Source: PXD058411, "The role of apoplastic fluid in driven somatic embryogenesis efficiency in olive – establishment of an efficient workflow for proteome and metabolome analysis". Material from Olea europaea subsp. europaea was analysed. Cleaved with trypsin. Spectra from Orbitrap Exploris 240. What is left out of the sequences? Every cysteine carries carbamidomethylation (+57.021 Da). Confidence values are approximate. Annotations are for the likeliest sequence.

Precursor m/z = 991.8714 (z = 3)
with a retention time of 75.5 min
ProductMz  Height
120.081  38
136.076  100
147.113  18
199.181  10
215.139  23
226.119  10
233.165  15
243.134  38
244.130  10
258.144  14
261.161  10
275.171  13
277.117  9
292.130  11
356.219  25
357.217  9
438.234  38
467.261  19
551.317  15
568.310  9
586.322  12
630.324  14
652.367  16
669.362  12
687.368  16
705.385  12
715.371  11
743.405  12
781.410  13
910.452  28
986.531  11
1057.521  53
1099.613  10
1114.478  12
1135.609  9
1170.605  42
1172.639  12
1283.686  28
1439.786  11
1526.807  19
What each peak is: 120.081 = immonium F, 136.076 = immonium Y, 147.113 = y1, 215.139 = a2, 226.119 = int(PGA), 233.165 = int(LF-CO), 243.134 = b2, 244.130 = int(SGV), 258.144 = y2-NH3, 261.161 = int(LF), 275.171 = y2, 277.117 = int(FE), 292.130 = int(QY), 356.219 = b3, 438.234 = y3, 467.261 = int(PGALQ), 551.317 = y4, 586.322 = b5-H2O, 630.324 = int(PGALQY), 652.367 = y5, 687.368 = b6-H2O, 705.385 = b6, 781.410 = y6, 910.452 = y7, 1057.521 = y8, 1170.605 = y9, 1283.686 = y10, 1439.786 = y12, 1526.807 = y13
Top hit: ELLFTTPGALQYLSGVILFEETLYQK [0.99]
Share of listed intensity explained: 85%
Bond coverage: 15 of 25
Observed mass: 2972.592 Da
Order not fixed by the main ion series: E1-L2, F4-T6, P7-L13, G15-V16